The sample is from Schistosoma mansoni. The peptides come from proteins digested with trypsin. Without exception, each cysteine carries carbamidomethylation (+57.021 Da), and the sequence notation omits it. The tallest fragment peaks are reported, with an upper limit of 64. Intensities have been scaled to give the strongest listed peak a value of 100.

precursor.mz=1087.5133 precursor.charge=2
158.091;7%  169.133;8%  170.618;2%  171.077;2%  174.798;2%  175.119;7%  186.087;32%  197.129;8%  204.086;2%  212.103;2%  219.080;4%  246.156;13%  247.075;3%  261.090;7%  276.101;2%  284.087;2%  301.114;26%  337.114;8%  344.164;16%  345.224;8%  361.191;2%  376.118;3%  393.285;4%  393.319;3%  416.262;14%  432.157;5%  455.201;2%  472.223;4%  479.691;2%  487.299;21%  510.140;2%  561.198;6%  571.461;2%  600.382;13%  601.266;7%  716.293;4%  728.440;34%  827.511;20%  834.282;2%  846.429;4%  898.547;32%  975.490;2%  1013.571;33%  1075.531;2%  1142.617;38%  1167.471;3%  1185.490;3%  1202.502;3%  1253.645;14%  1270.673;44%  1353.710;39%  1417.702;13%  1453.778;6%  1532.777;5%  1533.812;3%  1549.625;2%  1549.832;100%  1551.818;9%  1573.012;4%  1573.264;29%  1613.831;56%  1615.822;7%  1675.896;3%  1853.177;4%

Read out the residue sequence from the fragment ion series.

Precursor m/z 1087.5133, charge 2+, neutral mass 2173.012 Da.

y ladder (C-terminus first), start = water + proton (19.018):
y1 175.119: +156.101 = R
y2 246.156: +71.037 = A
y3 345.224: +99.068 = V
y4 416.262: +71.038 = A
y5 487.299: +71.037 = A
y6 600.382: +113.083 = L/I
y7 728.440: +128.058 = Q
y8 827.511: +99.071 = V
y9 898.547: +71.036 = A
y10 1013.571: +115.024 = D
y11 1142.617: +129.046 = E
y12 1270.673: +128.056 = Q
y13 1417.702: +147.029 = M(+15.99)
y15 1613.831: +196.129 = perhaps P + V (order unknown)
Step from the last y ion to MH+: 560.19 = residues not identified by this step

With a proton (1.007) as the starting point, the b ladder from the N-terminus reads:
b2 186.087: +185.080 = perhaps A + N, or G + Q (order unknown)
b3 301.114: +115.027 = D
b4 432.157: +131.043 = M
b5 561.198: +129.041 = E

Together the steps give <gap 185.080>DME<gap 196.129>M[Oxidation]QEDAVQLAAVAR, with each open stretch written as its mass. I and L are not distinguished.

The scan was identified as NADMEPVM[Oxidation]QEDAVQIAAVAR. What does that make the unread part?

The gap of 185.080 is NA, calculated 185.080.
The gap of 196.129 is PV, calculated 196.121.
Whole peptide: calculated 2173.014 Da, measured 2173.012.

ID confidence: 99%
Labelled peaks:
175.12	y1+ +R
246.16	y2+ +A
345.22	y3+ +V
416.26	y4+ +A
487.30	y5+ +A
600.38	y6+ +I
728.44	y7+ +Q
827.51	y8+ +V
898.55	y9+ +A
1013.57	y10+ +D
1142.62	y11+ +E
1270.67	y12+ +Q
1417.70	y13+ +M[Oxidation]
1613.83	y15+ +PV
186.09	b2+ +NA
301.11	b3+ +D
432.16	b4+ +M
561.20	b5+ +E
1253.65	y12-NH3+
1353.71	y13-CH4SO+
1549.83	y15-CH4SO+
284.09	b3-NH3+
158.09	a2+
169.13	int. PV-CO
197.13	int. PV
219.08	int. DM-CO
247.08	int. DM
261.09	int. ME
276.10	int. M[Oxidation]Q
344.16	int. PVM[Oxidation]
376.12	int. DME
472.22	int. PVM[Oxidation]Q
601.27	int. PVM[Oxidation]QE
716.29	int. PVM[Oxidation]QED